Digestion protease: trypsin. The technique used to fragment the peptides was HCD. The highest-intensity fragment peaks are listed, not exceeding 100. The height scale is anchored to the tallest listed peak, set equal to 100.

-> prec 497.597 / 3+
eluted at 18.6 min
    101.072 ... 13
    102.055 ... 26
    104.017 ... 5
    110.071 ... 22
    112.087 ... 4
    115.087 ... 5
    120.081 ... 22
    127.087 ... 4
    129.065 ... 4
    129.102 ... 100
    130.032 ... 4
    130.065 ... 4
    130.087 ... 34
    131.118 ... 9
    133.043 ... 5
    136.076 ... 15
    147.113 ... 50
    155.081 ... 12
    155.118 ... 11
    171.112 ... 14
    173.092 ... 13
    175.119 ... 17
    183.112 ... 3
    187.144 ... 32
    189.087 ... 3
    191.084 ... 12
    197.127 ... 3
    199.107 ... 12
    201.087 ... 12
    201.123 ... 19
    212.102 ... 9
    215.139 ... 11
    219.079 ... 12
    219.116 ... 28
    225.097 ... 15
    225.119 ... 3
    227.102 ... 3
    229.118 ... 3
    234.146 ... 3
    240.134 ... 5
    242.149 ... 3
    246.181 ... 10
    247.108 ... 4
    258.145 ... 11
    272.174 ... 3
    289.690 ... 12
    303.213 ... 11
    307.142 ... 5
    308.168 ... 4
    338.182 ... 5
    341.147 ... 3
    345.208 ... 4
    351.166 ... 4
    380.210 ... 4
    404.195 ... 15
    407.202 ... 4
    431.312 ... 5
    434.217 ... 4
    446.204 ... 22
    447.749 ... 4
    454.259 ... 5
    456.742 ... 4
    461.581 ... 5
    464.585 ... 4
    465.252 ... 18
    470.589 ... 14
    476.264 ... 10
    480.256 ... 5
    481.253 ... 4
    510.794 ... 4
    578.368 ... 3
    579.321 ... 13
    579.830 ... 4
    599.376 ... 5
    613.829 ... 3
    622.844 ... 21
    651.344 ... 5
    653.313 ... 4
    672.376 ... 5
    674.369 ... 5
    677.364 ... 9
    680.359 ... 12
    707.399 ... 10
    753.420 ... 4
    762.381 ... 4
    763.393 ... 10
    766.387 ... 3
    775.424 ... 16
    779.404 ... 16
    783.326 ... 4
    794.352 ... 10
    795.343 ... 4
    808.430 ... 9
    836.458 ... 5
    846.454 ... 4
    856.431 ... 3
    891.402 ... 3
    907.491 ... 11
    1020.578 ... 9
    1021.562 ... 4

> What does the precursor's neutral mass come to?
Taking the proton mass 1.00728 off the m/z and then multiplying by 3 gives 1489.769 Da.

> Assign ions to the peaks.
147.113 [y1], 303.213 [y2], 431.312 [y3], 578.368 [y4], 289.690 [y4 2+], 836.458 [y6], 907.491 [y7], 454.259 [y7 2+], 1020.578 [y8], 510.794 [y8 2+], 579.321 [y9 2+], 622.844 [y10 2+], 672.376 [y11 2+], 247.108 [b2], 129.102 [y1-H2O], 130.087 [y1-NH3], 345.208 [y5-H2O 2+], 613.829 [y10-H2O 2+], 183.112 [b2-CH4SO], 407.202 [b4-CH4SO], 227.102 [b4-H2O 2+], 219.116 [a2], 476.264 [p-CH4SO 3+], 338.182 [int SHL], 102.055 [immonium E], 110.071 [immonium H], 112.087 [immonium R-NH3], 120.081 [immonium F]

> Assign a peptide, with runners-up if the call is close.
M[Oxidation]VSHLAEEFKRK
Match probability: 99%

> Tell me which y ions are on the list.
y1, y2, y3, y4, y6, y7, y8, y9, y10 and y11.